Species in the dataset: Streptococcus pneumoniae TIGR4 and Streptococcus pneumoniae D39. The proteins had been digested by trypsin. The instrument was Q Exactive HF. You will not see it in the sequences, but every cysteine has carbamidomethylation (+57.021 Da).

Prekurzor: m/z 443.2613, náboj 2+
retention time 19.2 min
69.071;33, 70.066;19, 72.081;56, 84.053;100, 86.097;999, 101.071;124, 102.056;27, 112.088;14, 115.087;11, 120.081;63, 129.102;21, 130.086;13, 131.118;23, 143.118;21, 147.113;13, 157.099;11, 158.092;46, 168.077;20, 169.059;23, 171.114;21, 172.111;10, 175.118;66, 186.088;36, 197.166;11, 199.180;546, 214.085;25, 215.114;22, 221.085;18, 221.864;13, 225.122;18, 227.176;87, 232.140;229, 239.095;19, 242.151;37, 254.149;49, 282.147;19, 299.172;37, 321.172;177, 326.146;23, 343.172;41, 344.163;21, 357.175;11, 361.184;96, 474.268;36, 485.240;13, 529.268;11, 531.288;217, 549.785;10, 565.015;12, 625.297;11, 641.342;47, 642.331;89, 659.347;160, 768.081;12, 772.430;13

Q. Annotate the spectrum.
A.
175.118	y1
232.140	y2
361.184	y3
474.268	y4
531.288	y5
659.347	y6
772.430	y7
227.176	b2
158.092	y1-NH3
215.114	y2-NH3
343.172	y3-H2O
641.342	y6-H2O
321.172	y6-H2O 2+
199.180	a2
143.118	internal GI-CO
171.114	internal GI
186.088	internal QG
242.151	internal IQ
299.172	internal IQG
357.175	internal GIEG
86.097	imm(L/I)
101.071	imm(Q)
102.056	imm(E)
112.088	imm(R-NH3)

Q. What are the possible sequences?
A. IIQGIEGR (confident)

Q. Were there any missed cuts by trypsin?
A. No, none.